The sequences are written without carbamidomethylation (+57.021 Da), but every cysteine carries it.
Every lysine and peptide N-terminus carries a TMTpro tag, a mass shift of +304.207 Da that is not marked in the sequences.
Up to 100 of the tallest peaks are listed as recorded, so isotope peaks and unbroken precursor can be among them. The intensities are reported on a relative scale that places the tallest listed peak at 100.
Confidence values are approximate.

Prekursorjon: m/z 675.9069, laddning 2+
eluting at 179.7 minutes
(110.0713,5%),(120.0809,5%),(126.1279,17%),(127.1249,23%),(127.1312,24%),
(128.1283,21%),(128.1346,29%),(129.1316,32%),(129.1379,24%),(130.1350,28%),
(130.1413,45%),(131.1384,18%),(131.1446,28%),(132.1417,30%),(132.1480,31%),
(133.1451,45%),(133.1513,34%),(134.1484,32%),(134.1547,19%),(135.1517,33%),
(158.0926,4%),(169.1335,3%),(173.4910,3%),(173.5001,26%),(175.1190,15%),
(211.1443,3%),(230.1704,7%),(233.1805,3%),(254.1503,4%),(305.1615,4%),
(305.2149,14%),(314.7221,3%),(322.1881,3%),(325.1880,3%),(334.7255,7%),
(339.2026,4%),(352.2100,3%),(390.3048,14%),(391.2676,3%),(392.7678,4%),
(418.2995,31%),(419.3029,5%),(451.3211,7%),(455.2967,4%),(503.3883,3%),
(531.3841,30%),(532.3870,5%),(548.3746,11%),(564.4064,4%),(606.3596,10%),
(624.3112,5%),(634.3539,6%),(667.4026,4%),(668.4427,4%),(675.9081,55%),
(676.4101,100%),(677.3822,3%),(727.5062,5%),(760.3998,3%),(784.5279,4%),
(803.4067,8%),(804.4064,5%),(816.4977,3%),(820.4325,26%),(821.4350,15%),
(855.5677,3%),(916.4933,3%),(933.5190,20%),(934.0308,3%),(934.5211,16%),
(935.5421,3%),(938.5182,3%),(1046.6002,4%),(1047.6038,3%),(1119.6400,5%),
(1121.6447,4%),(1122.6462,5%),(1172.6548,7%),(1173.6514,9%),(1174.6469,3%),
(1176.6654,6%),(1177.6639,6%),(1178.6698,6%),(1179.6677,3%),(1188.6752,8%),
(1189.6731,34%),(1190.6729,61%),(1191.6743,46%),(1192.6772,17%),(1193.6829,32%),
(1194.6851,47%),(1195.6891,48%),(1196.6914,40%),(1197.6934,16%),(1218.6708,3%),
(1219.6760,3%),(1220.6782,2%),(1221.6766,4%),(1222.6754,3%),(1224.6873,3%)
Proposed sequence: ILPVGASSFR - 99%
Modified residues: only the fixed ones
Elemental formula: C56[13C]7H104N14[15N]2O16
Precursor error: +0.1 ppm
Matched intensity: 55%
Backbone bonds with an ion: 7 of 9
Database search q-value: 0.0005
Observed mass: 1349.799 Da
Termini: one end was not made by the enzyme
Residues the ladder does not order: P3-V4
Marked peaks: 675.9081 -> parent 2+; 133.1451 -> tag reporter; 130.1413 -> tag reporter; 133.1513 -> tag reporter; 135.1517 -> tag reporter; 134.1484 -> tag reporter; 129.1316 -> tag reporter; 132.1480 -> tag reporter; 418.2995 -> b1; 132.1417 -> tag reporter; 531.3841 -> b2; 128.1346 -> tag reporter; 131.1446 -> tag reporter; 130.1350 -> tag reporter; 820.4325 -> y8; 129.1379 -> tag reporter; 127.1312 -> tag reporter; 127.1249 -> tag reporter; 128.1283 -> tag reporter; 933.5190 -> y9; 134.1547 -> tag reporter; 131.1384 -> tag reporter; 126.1279 -> tag reporter; 934.5211 -> y9 isotope; 821.4350 -> y8 isotope; 175.1190 -> y1; 305.2149 -> tag ion; 390.3048 -> a1; 803.4067 -> y8-NH3; 120.0809 -> imm F; 532.3870 -> b2 isotope; 804.4064 -> y8-NH3 isotope; 727.5062 -> b4; 624.3112 -> y6; 419.3029 -> b1 isotope; 254.1503 -> int. PVG; 305.1615 -> y2-NH3; 784.5279 -> b5; 158.0926 -> y1-NH3; 322.1881 -> y2; 916.4933 -> y9-NH3; 325.1880 -> int. PVGA; 503.3883 -> a2; 855.5677 -> b6

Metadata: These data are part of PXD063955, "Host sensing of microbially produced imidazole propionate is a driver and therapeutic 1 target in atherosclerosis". Sample source (organism): Mus musculus. Digest: trypsin. Fragmentation was carried out by HCD, with Orbitrap Fusion as the instrument.